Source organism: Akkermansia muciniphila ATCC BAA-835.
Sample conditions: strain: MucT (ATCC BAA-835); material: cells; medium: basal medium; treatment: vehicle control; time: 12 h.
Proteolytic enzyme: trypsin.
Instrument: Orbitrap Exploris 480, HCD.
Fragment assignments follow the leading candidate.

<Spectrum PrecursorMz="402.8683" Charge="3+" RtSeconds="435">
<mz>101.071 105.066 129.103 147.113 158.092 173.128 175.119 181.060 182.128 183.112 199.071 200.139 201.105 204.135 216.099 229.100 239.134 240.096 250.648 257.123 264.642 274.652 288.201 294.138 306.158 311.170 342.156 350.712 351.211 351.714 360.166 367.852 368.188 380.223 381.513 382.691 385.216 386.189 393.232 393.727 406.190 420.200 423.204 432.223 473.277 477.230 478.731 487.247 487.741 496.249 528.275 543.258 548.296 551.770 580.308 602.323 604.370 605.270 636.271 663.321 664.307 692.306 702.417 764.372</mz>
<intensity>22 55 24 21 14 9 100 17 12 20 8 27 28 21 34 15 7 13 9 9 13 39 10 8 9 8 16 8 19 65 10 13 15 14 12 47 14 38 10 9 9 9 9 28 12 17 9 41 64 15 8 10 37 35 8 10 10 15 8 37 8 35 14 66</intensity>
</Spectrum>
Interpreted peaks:
ion	m/z
y1	147.11
y3++	239.13
y4	548.30
y4++	274.65
y5	663.32
y6	764.37
y6++	382.69
y7++	432.22
y8++	496.25
b2	216.10
y1-H2O	129.10
y8-H2O++	487.25
y8-NH3++	487.74
y9-NH3++	551.77
b2-NH3	199.07
immonium Q	101.07
Best hit: SQQVTDAC[+71.0371]RK (75%) / another sequence or form (25%)
Measured neutral mass: 1205.583 Da